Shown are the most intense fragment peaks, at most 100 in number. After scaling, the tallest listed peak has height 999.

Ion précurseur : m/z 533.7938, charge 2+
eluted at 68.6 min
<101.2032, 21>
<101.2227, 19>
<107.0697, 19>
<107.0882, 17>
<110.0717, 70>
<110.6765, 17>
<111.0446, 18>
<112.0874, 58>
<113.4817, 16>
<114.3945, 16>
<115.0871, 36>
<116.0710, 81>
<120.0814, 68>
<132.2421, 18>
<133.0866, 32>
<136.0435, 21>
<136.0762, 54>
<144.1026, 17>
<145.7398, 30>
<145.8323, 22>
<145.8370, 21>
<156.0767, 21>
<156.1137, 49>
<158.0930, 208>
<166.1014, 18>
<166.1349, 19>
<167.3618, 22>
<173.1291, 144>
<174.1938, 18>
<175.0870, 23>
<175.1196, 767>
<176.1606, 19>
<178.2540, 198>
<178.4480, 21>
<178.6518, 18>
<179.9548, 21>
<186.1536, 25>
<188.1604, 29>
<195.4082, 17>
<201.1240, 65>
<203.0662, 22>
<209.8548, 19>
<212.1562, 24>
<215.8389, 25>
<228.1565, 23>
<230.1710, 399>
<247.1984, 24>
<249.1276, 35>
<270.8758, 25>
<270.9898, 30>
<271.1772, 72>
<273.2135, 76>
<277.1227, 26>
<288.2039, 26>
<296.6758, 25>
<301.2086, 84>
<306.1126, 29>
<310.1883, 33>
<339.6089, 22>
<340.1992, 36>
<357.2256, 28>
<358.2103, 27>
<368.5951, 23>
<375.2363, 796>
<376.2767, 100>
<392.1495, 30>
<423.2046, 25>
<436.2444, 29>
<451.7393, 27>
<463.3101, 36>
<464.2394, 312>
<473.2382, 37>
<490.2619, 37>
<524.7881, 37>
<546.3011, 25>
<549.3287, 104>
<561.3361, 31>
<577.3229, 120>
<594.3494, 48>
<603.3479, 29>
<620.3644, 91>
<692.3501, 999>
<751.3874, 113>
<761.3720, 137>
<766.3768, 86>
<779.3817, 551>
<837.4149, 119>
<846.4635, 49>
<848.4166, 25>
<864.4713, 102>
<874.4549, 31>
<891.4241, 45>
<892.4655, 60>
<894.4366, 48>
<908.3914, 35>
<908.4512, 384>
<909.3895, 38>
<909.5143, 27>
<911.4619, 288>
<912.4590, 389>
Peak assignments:
175.1196 → y1 +R
288.2039 → y2 +L
375.2363 → y3 +S
490.2619 → y4 +D
603.3479 → y5 +L
766.3768 → y6 +M(+31.99)
301.2086 → b1 +(+229.16)-A
464.2394 → b2 +M(+31.99)
577.3229 → b3 +L
692.3501 → b4 +D
779.3817 → b5 +S
892.4655 → b6 +L
158.0930 → y1-17
271.1772 → y2-17
357.2256 → y3-18
358.2103 → y3-17
473.2382 → y4-17
761.3720 → b5-18
874.4549 → b6-18
273.2135 → a1
436.2444 → a2
549.3287 → a3
751.3874 → a5
864.4713 → a6
524.7881 → p-18^2
173.1291 → internal-SL-28
201.1240 → internal-SL
203.0662 → internal-DS
249.1276 → internal-M(+31.99)L-28
277.1227 → internal-M(+31.99)L
392.1495 → internal-M(+31.99)LD
112.0874 → R-17 immonium
230.1710 → intact tag
Suggested sequence: (+229.16)-AM(+31.99)LDSLR
Confidence: 0.90
Modifications: a TMT 6/10/11-plex tag on the N-terminus and dioxidation on M2 | Molecular formula: C41[13C]4H80N11[15N]O15S | Matched intensity: 63% | Backbone bonds with an ion: 6 of 6 | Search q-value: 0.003 | From protein: Preprotein translocase, YajC subunit (Dhaf_3621, B8FQV1) | Position in protein: 36-42 | Organism: Desulfitobacterium hafniense | Precursor neutral mass: 1065.573 Da

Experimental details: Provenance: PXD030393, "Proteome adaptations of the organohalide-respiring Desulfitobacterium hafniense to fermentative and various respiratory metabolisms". The specimen is from Desulfitobacterium hafniense DCB-2. The digest was prepared with trypsin. Data were collected with HCD fragmentation on Orbitrap Fusion Lumos.